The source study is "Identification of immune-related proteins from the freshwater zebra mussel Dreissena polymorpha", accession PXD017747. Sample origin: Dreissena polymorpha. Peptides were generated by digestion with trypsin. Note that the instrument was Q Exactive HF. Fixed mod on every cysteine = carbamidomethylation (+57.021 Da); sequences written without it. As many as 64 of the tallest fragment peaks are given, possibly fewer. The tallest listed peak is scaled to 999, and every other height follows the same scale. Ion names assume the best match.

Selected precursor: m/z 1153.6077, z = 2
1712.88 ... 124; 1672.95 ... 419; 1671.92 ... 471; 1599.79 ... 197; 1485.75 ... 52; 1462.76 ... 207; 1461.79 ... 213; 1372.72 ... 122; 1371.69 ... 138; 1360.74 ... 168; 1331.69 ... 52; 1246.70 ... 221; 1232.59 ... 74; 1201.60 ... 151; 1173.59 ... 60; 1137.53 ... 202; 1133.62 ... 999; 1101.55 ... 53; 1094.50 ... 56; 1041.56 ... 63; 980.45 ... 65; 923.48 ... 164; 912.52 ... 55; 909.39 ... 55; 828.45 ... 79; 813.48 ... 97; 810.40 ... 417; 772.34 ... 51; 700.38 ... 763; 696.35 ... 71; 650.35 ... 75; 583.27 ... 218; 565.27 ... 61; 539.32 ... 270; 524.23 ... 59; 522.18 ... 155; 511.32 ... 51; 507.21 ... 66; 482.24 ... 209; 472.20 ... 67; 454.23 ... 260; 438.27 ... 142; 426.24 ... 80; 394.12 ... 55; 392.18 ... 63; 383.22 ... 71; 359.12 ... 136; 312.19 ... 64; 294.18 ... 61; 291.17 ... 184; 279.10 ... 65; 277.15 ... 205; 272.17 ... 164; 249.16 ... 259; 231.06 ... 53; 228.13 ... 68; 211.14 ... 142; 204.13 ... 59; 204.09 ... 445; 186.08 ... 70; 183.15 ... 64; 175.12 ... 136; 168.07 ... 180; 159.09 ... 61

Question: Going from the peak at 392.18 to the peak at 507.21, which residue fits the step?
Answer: gap=115.03; residue=aspartate (D); residue mass=115.03

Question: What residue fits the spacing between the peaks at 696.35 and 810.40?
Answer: Difference 114.05, in line with asparagine (N) (residue mass 114.04).

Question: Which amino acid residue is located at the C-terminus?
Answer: K = lysine.

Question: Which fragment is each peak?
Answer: y(2) +GK = 204.13; y(3) +S = 291.17; y(4) +Y = 454.23; y(5) +E = 583.27; y(6) +I = 696.35; y(7) +N = 810.40; y(8) +I = 923.48; y(10) +PL = 1133.62; y(11) +L = 1246.70; y(12) +N = 1360.74; y(13) +T = 1461.79; y(15) +PL = 1671.92; b(2) +IY = 277.15; b(3) +D = 392.18; b(4) +D = 507.21; b(10) = 1173.59; y(5)-H2O = 565.27; a(2) = 249.16; PL-CO internal = 183.15; PL internal = 211.14; NL internal = 228.13; DD internal = 231.06; YD internal = 279.10; PLT-H2O internal = 294.18; PLT internal = 312.19; DDQ internal = 359.12; YDD internal = 394.12; PLTN internal = 426.24; NLPL internal = 438.27; YDDQ internal = 522.18; PLTNL internal = 539.32

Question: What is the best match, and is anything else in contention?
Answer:
1. IYDDQPLTNLPLINIEYSGK (0.90)

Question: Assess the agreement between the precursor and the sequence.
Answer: Theory gives m/z 1153.5994; the error is then +7.2 ppm.